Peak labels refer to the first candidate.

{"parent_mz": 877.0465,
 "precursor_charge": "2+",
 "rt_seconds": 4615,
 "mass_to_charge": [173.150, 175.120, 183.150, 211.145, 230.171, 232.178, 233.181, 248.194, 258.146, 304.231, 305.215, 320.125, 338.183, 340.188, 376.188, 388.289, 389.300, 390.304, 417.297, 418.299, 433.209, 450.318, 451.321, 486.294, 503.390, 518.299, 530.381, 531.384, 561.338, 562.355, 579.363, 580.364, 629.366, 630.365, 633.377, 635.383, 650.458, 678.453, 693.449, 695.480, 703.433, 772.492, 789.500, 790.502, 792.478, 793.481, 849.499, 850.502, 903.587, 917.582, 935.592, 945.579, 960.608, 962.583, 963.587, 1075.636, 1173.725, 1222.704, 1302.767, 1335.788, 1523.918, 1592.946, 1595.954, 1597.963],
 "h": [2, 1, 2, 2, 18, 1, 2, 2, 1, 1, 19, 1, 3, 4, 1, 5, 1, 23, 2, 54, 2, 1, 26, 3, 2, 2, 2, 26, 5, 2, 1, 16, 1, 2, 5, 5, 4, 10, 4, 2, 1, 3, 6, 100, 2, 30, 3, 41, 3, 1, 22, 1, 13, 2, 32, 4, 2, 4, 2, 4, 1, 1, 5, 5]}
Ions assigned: 183.150 [IP-CO internal]; 211.145 [IP internal]; 305.215 [tag ion]; 320.125 [FDG internal]; 340.188 [PLE internal]; 376.188 [LFD internal]; 390.304 [a1]; 418.299 [b1]; 433.209 [LFDG internal]; 451.321 [y1]; 503.390 [a2]; 531.384 [b2]; 562.355 [y2-H2O]; 580.364 [y2]; 650.458 [a3]; 678.453 [b3]; 693.449 [y3]; 772.492 [y4-H2O]; 790.502 [y4]; 793.481 [b4]; 850.502 [b5]; 903.587 [y5]; 935.592 [a6]; 945.579 [b6-H2O]; 960.608 [y6]; 963.587 [b6]; 1075.636 [y7]; 1173.725 [b8]; 1222.704 [y8]; 1302.767 [b9]; 1335.788 [y9]
Likeliest peptide: (+304.21)-ILFDGIPLEK(+304.21) [99%]
Formula: C71[13C]14H139N13[15N]4O21
Explained intensity: 83%
Bonds covered: 9 of 9
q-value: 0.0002
Source protein: Methylmalonyl-CoA mutase, mitochondrial (Mmut, P16332)
Taxon: Mus musculus
Order not shown by the fragments: none

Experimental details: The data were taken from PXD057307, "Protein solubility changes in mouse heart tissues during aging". The sample derives from Mus musculus. The sample: material: heart tissue; fraction: 31. Proteins were proteolysed with trypsin. MS instrument: Q Exactive HF | fragmentation: HCD.